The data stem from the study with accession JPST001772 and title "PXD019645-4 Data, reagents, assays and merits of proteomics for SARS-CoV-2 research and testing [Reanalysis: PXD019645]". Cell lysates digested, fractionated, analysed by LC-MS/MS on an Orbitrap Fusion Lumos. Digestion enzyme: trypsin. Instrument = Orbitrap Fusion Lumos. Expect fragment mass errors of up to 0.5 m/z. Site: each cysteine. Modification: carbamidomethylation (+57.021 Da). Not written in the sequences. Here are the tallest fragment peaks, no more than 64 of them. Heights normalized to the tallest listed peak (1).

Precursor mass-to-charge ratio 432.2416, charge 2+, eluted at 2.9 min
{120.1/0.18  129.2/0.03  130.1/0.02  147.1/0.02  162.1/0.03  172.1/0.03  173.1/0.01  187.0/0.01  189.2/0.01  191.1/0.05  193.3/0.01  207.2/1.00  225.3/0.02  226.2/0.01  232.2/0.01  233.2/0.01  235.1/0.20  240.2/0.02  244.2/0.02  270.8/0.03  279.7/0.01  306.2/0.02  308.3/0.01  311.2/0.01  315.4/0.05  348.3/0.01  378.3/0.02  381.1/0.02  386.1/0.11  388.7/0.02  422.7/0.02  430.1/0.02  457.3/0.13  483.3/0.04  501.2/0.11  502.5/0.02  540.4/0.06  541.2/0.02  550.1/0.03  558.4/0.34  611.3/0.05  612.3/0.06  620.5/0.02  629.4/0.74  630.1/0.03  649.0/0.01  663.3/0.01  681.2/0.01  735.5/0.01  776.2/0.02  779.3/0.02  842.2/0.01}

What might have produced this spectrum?
SFATGRPK
Confidence in the match: firm, 99%

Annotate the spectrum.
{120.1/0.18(imm F)  129.2/0.03(y_1-H2O+)  130.1/0.02(unknown)  147.1/0.02(unknown)  162.1/0.03(unknown)  172.1/0.03(unknown)  173.1/0.01(unknown)  187.0/0.01(unknown)  189.2/0.01(unknown)  191.1/0.05(unknown)  193.3/0.01(unknown)  207.2/1.00(a_2+)  225.3/0.02(unknown)  226.2/0.01(unknown)  232.2/0.01(unknown)  233.2/0.01(unknown)  235.1/0.20(b_2+)  240.2/0.02(unknown)  244.2/0.02(y_2+)  270.8/0.03(y_5-H2O++)  279.7/0.01(unknown)  306.2/0.02(unknown)  308.3/0.01(unknown)  311.2/0.01(unknown)  315.4/0.05(y_6++)  348.3/0.01(unknown)  378.3/0.02(unknown)  381.1/0.02(unknown)  386.1/0.11(unknown)  388.7/0.02(unknown)  422.7/0.02(unknown)  430.1/0.02(unknown)  457.3/0.13(y_4+)  483.3/0.04(unknown)  501.2/0.11(unknown)  502.5/0.02(unknown)  540.4/0.06(y_5-H2O+)  541.2/0.02(y_5-H2O+ isotope)  550.1/0.03(unknown)  558.4/0.34(y_5+)  611.3/0.05(y_6-H2O+)  612.3/0.06(y_6-NH3+)  620.5/0.02(b_6+)  629.4/0.74(y_6+)  630.1/0.03(unknown)  649.0/0.01(unknown)  663.3/0.01(unknown)  681.2/0.01(unknown)  735.5/0.01(unknown)  776.2/0.02(unknown)  779.3/0.02(unknown)  842.2/0.01(unknown)}

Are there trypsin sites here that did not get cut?
None were missed.

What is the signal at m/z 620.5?
m/z 620.5 is labelled b_6+, which refers to the first 6 residues (SFATGR), charge 1+.